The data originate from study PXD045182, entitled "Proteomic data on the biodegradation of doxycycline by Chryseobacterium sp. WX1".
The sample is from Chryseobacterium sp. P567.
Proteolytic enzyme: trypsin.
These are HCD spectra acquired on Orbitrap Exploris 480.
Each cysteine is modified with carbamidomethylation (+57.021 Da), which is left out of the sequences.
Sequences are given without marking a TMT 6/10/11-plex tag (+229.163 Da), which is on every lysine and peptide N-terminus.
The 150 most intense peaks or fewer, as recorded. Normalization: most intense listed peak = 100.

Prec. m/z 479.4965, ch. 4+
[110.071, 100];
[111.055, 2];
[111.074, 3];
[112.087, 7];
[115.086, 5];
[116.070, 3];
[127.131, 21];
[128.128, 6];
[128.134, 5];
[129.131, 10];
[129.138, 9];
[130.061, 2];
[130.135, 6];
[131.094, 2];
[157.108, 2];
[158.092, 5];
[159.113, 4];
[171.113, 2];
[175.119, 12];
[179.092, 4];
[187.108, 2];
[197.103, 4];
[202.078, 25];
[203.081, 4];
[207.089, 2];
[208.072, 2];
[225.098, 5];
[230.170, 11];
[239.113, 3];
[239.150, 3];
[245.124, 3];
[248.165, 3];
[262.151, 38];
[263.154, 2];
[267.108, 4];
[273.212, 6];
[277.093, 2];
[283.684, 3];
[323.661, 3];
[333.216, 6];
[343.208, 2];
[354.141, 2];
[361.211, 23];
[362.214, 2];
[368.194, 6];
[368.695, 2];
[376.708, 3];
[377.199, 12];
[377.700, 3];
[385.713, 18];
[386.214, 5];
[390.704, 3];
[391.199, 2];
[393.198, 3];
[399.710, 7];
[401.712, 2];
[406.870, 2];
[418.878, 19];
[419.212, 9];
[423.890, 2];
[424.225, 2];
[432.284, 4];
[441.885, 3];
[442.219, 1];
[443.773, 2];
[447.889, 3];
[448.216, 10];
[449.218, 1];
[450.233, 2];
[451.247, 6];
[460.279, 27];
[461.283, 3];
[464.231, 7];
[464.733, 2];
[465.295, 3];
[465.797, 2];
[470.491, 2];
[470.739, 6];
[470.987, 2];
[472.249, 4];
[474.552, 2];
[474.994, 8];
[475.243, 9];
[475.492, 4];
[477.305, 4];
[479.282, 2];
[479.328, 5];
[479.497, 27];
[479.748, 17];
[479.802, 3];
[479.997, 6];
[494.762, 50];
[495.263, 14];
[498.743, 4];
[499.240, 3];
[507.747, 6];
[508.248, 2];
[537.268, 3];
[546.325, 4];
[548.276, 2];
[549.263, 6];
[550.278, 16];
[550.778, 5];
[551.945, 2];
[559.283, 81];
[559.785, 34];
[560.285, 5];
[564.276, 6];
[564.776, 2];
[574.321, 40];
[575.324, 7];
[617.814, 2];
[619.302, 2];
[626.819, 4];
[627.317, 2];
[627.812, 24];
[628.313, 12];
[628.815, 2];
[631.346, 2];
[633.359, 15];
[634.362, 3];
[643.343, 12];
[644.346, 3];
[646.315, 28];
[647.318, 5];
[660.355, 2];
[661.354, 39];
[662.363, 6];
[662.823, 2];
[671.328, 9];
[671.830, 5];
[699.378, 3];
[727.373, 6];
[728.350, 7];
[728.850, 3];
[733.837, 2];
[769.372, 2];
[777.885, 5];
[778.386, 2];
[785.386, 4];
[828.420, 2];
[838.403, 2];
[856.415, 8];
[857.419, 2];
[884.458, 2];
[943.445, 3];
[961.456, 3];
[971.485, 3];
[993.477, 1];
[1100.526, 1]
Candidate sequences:
1. MVNSHESVRPTGESR | 99%
Mods: only the fixed ones | Chemical formula: C75[13C]4H132N25[15N]O27S | Error: -0.6 ppm | Cleavages seen: 13 of 14 | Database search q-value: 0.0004 | Peptide ends: one end was not made by the enzyme
Peak labels: 110.071 -> Imm-H; 559.283 -> y(10)(2+); 494.762 -> y(9)(2+); 574.321 -> b(3); 661.354 -> b(4); 262.151 -> y(2); 559.785 -> y(10)(2+) 13C; 646.315 -> y(6); 460.279 -> b(2); 479.497 -> precursor(4+); 627.812 -> y(11)(2+); 361.211 -> b(1); 127.131 -> tag reporter; 418.878 -> y(11)(3+); 479.748 -> precursor(4+) 13C; 550.278 -> y(10)-H2O(2+); 633.359 -> a(4); 495.263 -> y(9)(2+) 13C; 175.119 -> y(1); 643.343 -> b(4)-H2O; 628.313 -> y(11)(2+) 13C; 230.170 -> cleaved tag; 129.131 -> tag reporter; 448.216 -> y(4); 419.212 -> y(11)(3+) 13C; 475.243 -> precursor-NH3(4+); 671.328 -> y(12)(2+); 129.138 -> tag reporter; 474.994 -> precursor-H2O(4+); 464.231 -> b(6)(2+); 399.710 -> b(5)(2+); 728.350 -> y(13)(2+); 112.087 -> Imm-R-NH3; 575.324 -> b(3) 13C; 662.363 -> b(4) 13C; 128.128 -> tag reporter; 130.135 -> tag reporter; 333.216 -> a(1); 451.247 -> y(8)(2+); 549.263 -> y(5); 507.747 -> b(7)(2+); 479.997 -> precursor(4+) 13C2; 647.318 -> y(6) 13C; 550.778 -> y(10)-H2O(2+) 13C; 777.885 -> y(14)(2+); 158.092 -> y(1)-NH3; 560.285 -> y(10)(2+) 13C2; 128.134 -> tag reporter; 225.098 -> SH internal; 671.830 -> y(12)(2+) 13C; 472.249 -> ESVR internal; 159.113 -> SV-CO internal; 197.103 -> SH-CO internal; 432.284 -> a(2); 475.492 -> precursor-NH3(4+) 13C; 267.108 -> HE internal; 498.743 -> b(7)-H2O(2+); 785.386 -> y(7)-NH3; 546.325 -> a(3); 626.819 -> b(9)-NH3(2+); 461.283 -> b(2) 13C; 245.124 -> y(2)-NH3; 634.362 -> a(4) 13C; 728.850 -> y(13)(2+) 13C; 323.661 -> y(6)(2+); 393.198 -> y(7)-NH3(2+); 644.346 -> b(4)-H2O 13C; 971.485 -> y(9)-NH3; 239.113 -> HE-CO internal; 499.240 -> b(7)-H2O(2+) 13C; 390.704 -> b(5)-H2O(2+); 111.074 -> Imm-H 13C; 447.889 -> y(12)(3+); 778.386 -> y(14)(2+) 13C; 464.733 -> b(6)(2+) 13C; 263.154 -> y(2) 13C; 548.276 -> b(8)-H2O(2+); 207.089 -> SH-H2O internal; 551.945 -> b(13)(3+); 354.141 -> SHE internal; 187.108 -> SV internal; 619.302 -> y(11)-NH3(2+); 401.712 -> y(7)(2+); 343.208 -> SVR internal; 628.815 -> y(11)(2+) 13C2; 508.248 -> b(7)(2+) 13C; 362.214 -> b(1) 13C; 423.890 -> b(9)(3+); 627.317 -> b(9)-NH3(2+) 13C; 769.372 -> y(14)-NH3(2+); 884.458 -> y(8)-NH3; 157.108 -> y(1)-H2O; 424.225 -> b(9)(3+) 13C; 449.218 -> y(4) 13C; 1100.526 -> y(10)-NH3